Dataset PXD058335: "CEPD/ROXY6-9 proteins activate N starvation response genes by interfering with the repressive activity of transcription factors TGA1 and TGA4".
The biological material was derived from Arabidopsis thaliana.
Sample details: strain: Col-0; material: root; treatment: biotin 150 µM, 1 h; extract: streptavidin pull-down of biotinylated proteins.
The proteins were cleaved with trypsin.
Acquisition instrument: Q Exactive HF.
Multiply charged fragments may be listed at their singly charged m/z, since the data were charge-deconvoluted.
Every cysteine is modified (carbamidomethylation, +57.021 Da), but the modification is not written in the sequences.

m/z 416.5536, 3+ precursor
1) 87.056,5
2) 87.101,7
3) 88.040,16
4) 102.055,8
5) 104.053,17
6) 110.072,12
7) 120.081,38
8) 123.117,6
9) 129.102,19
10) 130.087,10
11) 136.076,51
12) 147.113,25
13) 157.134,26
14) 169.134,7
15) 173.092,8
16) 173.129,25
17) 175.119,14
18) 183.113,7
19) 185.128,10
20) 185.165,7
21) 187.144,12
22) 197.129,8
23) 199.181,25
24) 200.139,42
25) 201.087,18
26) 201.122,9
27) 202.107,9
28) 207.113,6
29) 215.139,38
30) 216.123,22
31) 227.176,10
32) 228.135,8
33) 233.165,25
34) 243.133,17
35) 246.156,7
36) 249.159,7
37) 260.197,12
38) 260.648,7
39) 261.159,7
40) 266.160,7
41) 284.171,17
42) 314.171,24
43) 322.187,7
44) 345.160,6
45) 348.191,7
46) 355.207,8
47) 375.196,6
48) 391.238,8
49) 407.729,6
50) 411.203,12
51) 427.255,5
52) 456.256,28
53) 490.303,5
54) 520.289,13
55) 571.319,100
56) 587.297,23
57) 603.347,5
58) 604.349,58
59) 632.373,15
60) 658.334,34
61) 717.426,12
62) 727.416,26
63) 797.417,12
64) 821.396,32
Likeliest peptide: LEALYAMTAHK
Posterior probability: 99%
Mods: none | Theoretical neutral mass: 1246.6380 Da | Mass error: +0.8 ppm | Explained intensity: 37% | Backbone bonds with an ion: 9 of 10 | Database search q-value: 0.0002 | Order taken from the database: L1-E2
Identified fragments:
- imm. E, 102.055
- imm. M, 104.053
- imm. H, 110.072
- y1-H2O, 129.102
- y1-NH3, 130.087
- imm. Y, 136.076
- y1, 147.113
- a2, 215.139
- b2, 243.133
- y2-H2O, 266.160
- y2, 284.171
- b3, 314.171
- int ALY, 348.191
- y3, 355.207
- y7²⁺, 411.203
- b4, 427.255
- y4, 456.256
- y5, 587.297
- y6, 658.334
- y7, 821.396